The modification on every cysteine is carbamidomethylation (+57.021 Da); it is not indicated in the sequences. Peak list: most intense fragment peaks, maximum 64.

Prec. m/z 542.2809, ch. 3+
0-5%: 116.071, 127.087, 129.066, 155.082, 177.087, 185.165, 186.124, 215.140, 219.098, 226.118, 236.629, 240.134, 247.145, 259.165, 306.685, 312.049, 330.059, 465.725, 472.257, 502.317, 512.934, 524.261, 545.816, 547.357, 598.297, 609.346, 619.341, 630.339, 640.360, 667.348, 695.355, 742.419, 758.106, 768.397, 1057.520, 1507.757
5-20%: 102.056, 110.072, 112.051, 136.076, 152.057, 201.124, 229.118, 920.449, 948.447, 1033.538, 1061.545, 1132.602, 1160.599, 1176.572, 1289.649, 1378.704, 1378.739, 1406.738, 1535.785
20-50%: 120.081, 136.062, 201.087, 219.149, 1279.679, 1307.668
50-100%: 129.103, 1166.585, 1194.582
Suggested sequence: FVKQHLCGSHLVEA
Confidence in the match: 99%
Other possibilities: none
PTMs: only the fixed ones | Molecular formula: C72H113N21O20S | Explained intensity: 64% | Backbone bonds with an ion: 7 of 13 | Protein match: Insulin-2 (Ins2, P01326) | Residues: 25-38 | Observed mass: 1623.821 Da | Order not fixed by the main ion series: F1-V2, K3-H5, L6-S9
Assignments:
- b10, 1194.582
- a10, 1166.585
- b11, 1307.668
- a11, 1279.679
- F immonium, 120.081
- y2-H2O, 201.087
- a2, 219.149
- b10-H2O, 1176.572
- H immonium, 110.072
- b12, 1406.738
- b11-H2O, 1289.649
- y12, 1378.704
- b13, 1535.785
- int VE, 229.118
- int VE-CO, 201.124
- a12, 1378.739
- E immonium, 102.056
- y2, 219.098
- b2, 247.145
- b5, 640.360
- b9, 1057.520
- b13²⁺, 768.397
- b12-NH3²⁺, 695.355

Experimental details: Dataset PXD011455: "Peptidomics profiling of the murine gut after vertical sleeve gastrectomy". Sample source (organism): Mus musculus. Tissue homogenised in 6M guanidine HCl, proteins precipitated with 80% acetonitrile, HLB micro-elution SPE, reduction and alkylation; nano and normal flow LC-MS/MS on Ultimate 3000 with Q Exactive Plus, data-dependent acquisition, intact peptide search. Sample conditions: extract: 80% acetonitrile supernatant, HLB solid phase extraction, reduced and alkylated peptides. Keep in mind that nobody digested this sample with a protease before measuring it.